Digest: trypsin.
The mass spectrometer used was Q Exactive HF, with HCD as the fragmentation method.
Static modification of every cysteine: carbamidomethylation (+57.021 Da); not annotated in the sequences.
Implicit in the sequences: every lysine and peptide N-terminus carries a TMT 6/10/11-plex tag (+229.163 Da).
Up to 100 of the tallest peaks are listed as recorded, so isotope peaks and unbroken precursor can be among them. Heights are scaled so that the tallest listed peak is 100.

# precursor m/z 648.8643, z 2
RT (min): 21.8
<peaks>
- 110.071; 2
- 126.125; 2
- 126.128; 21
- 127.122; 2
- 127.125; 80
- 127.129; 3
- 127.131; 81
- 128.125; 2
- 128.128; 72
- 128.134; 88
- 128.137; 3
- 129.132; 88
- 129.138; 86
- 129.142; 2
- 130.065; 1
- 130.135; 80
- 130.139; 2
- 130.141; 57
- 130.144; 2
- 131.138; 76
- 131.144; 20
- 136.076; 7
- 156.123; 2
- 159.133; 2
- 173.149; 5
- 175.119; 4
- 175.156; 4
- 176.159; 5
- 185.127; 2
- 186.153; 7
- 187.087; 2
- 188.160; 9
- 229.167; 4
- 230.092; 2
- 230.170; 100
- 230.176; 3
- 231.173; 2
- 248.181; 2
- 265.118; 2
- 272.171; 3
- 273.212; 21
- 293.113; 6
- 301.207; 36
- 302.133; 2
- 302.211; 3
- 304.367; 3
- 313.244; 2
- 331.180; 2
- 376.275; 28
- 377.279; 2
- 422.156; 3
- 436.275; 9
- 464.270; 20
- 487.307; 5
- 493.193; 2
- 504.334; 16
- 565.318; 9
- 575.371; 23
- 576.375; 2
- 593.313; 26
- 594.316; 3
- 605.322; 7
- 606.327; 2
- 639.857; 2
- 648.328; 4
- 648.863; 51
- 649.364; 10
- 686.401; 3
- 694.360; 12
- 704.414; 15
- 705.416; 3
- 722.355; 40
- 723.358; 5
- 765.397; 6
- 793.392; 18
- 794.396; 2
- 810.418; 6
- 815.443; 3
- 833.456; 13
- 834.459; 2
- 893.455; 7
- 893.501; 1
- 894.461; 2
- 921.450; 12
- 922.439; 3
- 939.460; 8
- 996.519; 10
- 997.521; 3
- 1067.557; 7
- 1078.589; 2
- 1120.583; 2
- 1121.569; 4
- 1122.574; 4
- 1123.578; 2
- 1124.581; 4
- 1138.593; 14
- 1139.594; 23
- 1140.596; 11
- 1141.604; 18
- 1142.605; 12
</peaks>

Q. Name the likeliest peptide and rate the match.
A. AYEEAQK (very strong, 99%)

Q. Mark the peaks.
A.
376.275: y1 +K
504.334: y2 +Q
575.371: y3 +A
704.414: y4 +E
833.456: y5 +E
996.519: y6 +Y
301.207: b1 +A
464.270: b2 +Y
593.313: b3 +E
722.355: b4 +E
793.392: b5 +A
921.450: b6 +Q
487.307: y2-NH3
686.401: y4-H2O
815.443: y5-H2O
273.212: a1
436.275: a2
565.318: a3
694.360: a4
765.397: a5
893.455: a6
639.857: precursor-H2O 2+
648.863: precursor 2+
265.118: int(YE-CO)
293.113: int(YE)
422.156: int(YEE)
493.193: int(YEEA)
136.076: immonium Y
230.170: whole tag
126.125: tag reporter
126.128: tag reporter
127.122: tag reporter
127.125: tag reporter
127.129: tag reporter
127.131: tag reporter
128.125: tag reporter
128.128: tag reporter
128.134: tag reporter
128.137: tag reporter
129.132: tag reporter
129.138: tag reporter
129.142: tag reporter
130.135: tag reporter
130.139: tag reporter
130.141: tag reporter
130.144: tag reporter
131.138: tag reporter
131.144: tag reporter
231.173: whole tag isotope
302.211: b1 isotope
377.279: y1 isotope
576.375: y3 isotope
594.316: b3 isotope
649.364: precursor 2+ isotope
705.416: y4 isotope
723.358: b4 isotope
794.396: b5 isotope
834.459: y5 isotope
894.461: a6 isotope
997.521: y6 isotope

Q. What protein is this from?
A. Pre-mRNA-splicing factor ATP-dependent RNA helicase DHX16 (DHX16, O60231), residues 204 to 210.

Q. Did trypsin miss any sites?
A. Missed cleavages: none.